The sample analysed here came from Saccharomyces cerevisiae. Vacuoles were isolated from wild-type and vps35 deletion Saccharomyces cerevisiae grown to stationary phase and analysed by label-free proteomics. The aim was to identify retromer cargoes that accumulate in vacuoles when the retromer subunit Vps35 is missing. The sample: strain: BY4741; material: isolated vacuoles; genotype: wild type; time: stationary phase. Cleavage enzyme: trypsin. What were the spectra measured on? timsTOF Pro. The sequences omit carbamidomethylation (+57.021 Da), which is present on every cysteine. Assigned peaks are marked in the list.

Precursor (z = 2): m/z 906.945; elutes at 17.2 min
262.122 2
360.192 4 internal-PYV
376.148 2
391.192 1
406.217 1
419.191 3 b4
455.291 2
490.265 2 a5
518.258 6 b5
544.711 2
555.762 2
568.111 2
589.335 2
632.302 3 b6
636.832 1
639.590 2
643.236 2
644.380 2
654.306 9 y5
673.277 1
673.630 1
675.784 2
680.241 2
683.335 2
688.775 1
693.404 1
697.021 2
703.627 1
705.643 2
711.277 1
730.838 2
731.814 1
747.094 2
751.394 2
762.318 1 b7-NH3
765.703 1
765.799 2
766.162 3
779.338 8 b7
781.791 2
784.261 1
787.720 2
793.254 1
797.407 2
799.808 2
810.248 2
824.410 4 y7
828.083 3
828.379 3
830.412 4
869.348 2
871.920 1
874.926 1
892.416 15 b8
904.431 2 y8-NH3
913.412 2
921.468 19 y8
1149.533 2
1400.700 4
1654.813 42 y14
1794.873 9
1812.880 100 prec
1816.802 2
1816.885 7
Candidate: ASPYVNM(+15.99)IPGLSYQEK (very high)
Modified residues: oxidation on M7 | Chemical formula: C81H125N19O26S | Calculated mass: 1811.8764 Da | Bonds covered: 8 of 15 | Protein: Vacuolar protein sorting-associated protein 16 (VPS16, Q03308) | Position in protein: 732-747 | Observed mass: 1811.875 Da | Residues the ladder does not order: A1-S2, P3-Y4, G10-L11, S12-K16